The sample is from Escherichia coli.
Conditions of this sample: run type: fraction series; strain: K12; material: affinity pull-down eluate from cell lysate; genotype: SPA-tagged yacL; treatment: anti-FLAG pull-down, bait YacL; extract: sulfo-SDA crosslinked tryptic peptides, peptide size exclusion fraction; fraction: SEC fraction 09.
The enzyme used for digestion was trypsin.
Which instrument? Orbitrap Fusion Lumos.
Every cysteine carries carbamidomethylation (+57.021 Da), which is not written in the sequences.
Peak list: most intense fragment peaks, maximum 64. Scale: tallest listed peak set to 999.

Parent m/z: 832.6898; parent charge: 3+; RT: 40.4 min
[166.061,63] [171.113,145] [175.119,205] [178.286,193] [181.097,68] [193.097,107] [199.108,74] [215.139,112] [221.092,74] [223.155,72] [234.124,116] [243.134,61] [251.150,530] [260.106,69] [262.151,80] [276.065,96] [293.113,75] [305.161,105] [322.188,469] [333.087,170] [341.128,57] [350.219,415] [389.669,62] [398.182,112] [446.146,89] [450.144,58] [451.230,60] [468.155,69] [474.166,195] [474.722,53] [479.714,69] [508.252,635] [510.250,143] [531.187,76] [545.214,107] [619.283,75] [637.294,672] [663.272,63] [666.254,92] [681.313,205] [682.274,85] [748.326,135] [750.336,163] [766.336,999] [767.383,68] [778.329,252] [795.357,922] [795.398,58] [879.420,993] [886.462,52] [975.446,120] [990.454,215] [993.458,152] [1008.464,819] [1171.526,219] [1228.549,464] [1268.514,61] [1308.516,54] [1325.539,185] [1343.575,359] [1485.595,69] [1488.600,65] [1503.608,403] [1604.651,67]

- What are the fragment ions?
  175.119: y1 +R; 322.188: y2 +F; 451.230: y3 +E; 508.252: y4 +G; 637.294: y5 +E; 766.336: y6 +E; 879.420: y7 +I; 1008.464: y8 +E; 1171.526: y9 +Y; 1228.549: y10 +G; 1343.575: y11 +D; 1503.608: y12 +C; 1604.651: y13 +T; 251.150: b2 +LH; 350.219: b3 +V; 510.250: b4 +C; 681.313: b6 +GN; 795.357: b7 +N; 398.182: b7++; 993.458: b9 +PT; 1268.514: b11 +CD; 1325.539: b12 +G; 663.272: b12++; 1488.600: b13 +Y; 305.161: y2-NH3; 619.283: y5-H2O; 748.326: y6-H2O; 990.454: y8-H2O; 1485.595: y12-H2O; 778.329: b7-NH3; 389.669: b7-NH3++; 975.446: b9-H2O; 1308.516: b12-NH3; 223.155: a2; 171.113: internal PT-CO; 181.097: internal PT-H2O; 193.097: internal GY-CO; 199.108: internal PT; 215.139: internal EI-CO; 221.092: internal GY; 243.134: internal EI; 260.106: internal VC; 276.065: internal CD; 293.113: internal YE; 333.087: internal CDG; 446.146: internal CGNN; 474.166: internal PTCD; 531.187: internal PTCDG

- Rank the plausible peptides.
  LHVCGNNPTCDGYEIEEGEFR (confidence 99%)

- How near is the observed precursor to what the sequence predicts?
  The error is -0.2 ppm relative to the theoretical m/z of 832.6900.